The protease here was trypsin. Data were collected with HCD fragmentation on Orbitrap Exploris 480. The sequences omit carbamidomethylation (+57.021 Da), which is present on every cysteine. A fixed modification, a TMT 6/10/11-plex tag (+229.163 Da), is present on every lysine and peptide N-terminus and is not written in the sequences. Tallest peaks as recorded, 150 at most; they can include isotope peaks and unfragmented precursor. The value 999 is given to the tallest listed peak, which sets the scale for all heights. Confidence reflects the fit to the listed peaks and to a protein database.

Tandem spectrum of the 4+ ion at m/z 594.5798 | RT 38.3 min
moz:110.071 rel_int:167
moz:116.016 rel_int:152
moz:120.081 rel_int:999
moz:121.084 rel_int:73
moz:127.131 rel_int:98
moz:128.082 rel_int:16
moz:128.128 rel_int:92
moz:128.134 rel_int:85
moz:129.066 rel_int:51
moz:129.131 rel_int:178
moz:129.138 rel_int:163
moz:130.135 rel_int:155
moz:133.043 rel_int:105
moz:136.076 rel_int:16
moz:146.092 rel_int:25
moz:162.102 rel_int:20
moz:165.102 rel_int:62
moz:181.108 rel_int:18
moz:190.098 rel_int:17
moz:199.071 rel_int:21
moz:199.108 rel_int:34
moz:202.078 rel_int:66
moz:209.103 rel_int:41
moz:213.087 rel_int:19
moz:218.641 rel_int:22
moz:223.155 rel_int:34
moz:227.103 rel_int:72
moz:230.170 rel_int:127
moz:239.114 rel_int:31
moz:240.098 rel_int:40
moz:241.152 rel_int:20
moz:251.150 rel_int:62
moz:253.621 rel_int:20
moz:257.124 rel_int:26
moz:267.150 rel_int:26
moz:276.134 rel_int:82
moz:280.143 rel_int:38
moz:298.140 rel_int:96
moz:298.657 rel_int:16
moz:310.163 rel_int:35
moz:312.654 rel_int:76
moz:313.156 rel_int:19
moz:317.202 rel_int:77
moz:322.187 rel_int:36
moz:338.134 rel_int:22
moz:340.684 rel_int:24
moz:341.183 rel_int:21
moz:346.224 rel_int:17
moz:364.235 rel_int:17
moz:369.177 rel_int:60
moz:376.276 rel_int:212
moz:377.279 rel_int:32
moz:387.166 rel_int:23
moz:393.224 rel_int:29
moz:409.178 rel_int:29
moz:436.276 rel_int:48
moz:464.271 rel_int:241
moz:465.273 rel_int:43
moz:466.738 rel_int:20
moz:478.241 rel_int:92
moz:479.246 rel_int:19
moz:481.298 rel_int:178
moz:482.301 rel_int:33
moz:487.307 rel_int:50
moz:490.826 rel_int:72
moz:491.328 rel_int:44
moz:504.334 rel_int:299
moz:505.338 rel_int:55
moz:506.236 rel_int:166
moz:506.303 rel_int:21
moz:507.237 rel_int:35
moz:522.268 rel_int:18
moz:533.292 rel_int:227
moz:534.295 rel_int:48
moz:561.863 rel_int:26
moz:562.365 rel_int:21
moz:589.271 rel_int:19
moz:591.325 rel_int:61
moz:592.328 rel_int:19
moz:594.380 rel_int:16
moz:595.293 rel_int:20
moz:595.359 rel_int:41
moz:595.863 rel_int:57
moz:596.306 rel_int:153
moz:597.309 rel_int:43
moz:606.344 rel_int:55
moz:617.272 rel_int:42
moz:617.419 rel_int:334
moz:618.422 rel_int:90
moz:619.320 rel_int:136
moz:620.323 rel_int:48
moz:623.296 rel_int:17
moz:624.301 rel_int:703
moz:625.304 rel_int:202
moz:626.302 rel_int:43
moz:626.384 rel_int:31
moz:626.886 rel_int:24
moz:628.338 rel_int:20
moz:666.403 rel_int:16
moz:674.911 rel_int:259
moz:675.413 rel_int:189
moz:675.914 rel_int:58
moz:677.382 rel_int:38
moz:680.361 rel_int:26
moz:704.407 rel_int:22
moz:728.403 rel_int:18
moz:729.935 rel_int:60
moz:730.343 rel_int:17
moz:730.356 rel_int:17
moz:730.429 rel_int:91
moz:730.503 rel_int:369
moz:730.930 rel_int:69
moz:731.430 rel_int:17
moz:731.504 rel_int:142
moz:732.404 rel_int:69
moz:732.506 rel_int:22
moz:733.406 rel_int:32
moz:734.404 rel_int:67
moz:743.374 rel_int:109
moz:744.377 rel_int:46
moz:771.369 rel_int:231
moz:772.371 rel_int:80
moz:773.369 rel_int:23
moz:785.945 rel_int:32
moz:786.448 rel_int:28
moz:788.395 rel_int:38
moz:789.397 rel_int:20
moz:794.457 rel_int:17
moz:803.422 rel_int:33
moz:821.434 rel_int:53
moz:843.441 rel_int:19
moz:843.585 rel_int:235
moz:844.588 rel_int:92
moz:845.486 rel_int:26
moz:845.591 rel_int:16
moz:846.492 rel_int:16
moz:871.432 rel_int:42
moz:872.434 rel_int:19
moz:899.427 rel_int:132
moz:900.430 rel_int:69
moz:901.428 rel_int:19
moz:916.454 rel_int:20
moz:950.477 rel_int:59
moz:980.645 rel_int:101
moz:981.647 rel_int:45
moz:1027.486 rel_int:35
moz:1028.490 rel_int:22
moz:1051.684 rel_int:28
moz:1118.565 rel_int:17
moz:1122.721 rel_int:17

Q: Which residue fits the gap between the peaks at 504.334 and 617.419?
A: A residue mass of 113.084, that of leucine or isoleucine (L/I), matches the observed gap of 113.085.

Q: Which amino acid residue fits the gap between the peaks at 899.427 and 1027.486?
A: The separation is 128.059, consistent with glutamine (Q) at residue mass 128.059.

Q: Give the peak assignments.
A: 376.276 (y1); 504.334 (y2); 617.419 (y3); 730.503 (y4); 843.585 (y5); 980.645 (y6); 490.826 (y6++); 1051.684 (y7); 1122.721 (y8); 561.863 (y8++); 626.384 (y9++); 674.911 (y10++); 317.202 (b1); 464.271 (b2); 624.301 (b3); 771.369 (b4); 899.427 (b5); 1027.486 (b6); 487.307 (y2-NH3); 666.403 (y10-NH3++); 729.935 (y11-H2O++); 730.429 (y11-NH3++); 794.457 (y12-NH3++); 871.432 (b13-NH3++); 436.276 (a2); 596.306 (a3); 743.374 (a4); 181.108 (int. AH-CO); 199.108 (int. PE-CO); 209.103 (int. AH); 223.155 (int. HL-CO); 227.103 (int. PE); 251.150 (int. HL); 257.124 (int. QQ); 276.134 (int. FQ); 280.143 (int. AAH); 298.140 (int. PEA); 322.187 (int. AHL); 364.235 (int. HLL); 369.177 (int. PEAA); 393.224 (int. AAHL); 506.236 (int. PEAAH); 619.320 (int. PEAAHL); 110.071 (immonium H); 120.081 (immonium F); 133.043 (immonium C(cam)); 230.170 (whole tag); 127.131 (reporter); 128.128 (reporter); 128.134 (reporter); 129.131 (reporter); 129.138 (reporter); 130.135 (reporter); 121.084 (immonium F isotope); 377.279 (y1 isotope); 465.273 (b2 isotope); 491.328 (y6++ isotope); 505.338 (y2 isotope); 507.237 (int. PEAAH isotope); 562.365 (y8++ isotope); 597.309 (a3 isotope); 618.422 (y3 isotope); 620.323 (int. PEAAHL isotope); 625.304 (b3 isotope); 626.302 (b3 2nd isotope); 626.886 (y9++ isotope); 675.413 (y10++ isotope); 675.914 (y10++ 2nd isotope); 730.930 (y11-NH3++ isotope); 731.430 (y11-NH3++ 2nd isotope); 731.504 (y4 isotope); 732.506 (y4 2nd isotope); 744.377 (a4 isotope); 772.371 (b4 isotope); 773.369 (b4 2nd isotope); 844.588 (y5 isotope); 845.591 (y5 2nd isotope); 900.430 (b5 isotope); 901.428 (b5 2nd isotope); 981.647 (y6 isotope); 1028.490 (b6 isotope)

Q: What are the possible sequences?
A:
1) SFCFQQPEAAHLLLQK - 99%

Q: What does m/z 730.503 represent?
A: The m/z 730.503 peak is y4, meaning the last 4 residues (LLQK), charge 1+.